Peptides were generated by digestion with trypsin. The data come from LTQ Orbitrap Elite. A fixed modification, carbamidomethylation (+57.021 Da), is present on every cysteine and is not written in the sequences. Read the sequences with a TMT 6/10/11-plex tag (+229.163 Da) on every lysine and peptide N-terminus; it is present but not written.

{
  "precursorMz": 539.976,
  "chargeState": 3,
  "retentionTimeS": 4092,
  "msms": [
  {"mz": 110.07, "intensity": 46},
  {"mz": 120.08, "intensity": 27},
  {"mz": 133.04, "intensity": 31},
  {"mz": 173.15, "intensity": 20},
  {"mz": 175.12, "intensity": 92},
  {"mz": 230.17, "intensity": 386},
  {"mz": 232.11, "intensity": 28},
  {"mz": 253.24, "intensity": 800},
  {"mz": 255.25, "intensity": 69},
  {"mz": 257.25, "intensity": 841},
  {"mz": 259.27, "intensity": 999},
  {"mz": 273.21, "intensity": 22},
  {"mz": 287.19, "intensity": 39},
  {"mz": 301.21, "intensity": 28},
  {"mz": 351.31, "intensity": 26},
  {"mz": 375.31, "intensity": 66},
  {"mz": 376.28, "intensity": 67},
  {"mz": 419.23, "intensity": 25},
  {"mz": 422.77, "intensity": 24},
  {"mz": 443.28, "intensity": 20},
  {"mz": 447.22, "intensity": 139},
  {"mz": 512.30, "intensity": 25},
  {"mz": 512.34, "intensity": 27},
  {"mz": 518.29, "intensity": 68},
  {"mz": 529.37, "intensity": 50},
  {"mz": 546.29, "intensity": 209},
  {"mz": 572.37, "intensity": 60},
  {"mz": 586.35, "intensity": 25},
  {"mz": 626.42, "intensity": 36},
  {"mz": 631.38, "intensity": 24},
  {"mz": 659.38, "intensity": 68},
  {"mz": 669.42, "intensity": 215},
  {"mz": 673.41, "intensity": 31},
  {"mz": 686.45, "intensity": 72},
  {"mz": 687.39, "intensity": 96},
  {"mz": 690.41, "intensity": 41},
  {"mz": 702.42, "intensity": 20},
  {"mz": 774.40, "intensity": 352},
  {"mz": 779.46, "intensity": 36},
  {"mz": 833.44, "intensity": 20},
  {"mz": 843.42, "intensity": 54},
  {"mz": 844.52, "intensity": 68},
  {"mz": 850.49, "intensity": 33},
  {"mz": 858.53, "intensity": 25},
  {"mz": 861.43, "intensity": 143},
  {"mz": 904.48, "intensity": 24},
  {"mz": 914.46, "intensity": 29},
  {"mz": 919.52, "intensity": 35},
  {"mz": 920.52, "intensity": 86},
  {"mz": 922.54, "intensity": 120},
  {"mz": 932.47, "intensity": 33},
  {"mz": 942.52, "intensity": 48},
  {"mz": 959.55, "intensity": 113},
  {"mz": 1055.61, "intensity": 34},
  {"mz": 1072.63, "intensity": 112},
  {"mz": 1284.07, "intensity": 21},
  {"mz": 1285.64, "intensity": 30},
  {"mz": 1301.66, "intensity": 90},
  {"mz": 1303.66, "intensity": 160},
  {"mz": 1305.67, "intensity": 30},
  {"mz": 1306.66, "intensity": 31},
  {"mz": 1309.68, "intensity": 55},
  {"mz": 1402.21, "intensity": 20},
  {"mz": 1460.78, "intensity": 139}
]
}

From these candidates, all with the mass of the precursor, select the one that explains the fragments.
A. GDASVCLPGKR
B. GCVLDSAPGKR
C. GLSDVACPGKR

B, peptide GCVLDSAPGKR. Counting the matched b and y ions gives 5 for A, 14 for B and 4 for C.

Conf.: high
Annotated peaks: imm C(cam) at 133.04, y1 at 175.12, whole tag at 230.17, b1 at 287.19, a2 at 419.23, y6++ at 422.77, b2 at 447.22, PGK internal at 512.34, a3 at 518.29, b3 at 546.29, y3-NH3 at 572.37, y9++ at 586.35, a4 at 631.38, b4 at 659.38, y4-NH3 at 669.42, y4 at 686.45, b5 at 774.40, a6 at 833.44, b6-H2O at 843.42, y6 at 844.52, b6 at 861.43, a7 at 904.48, b7-H2O at 914.46, b7 at 932.47, y7-NH3 at 942.52, y7 at 959.55, y8-NH3 at 1055.61, y8 at 1072.63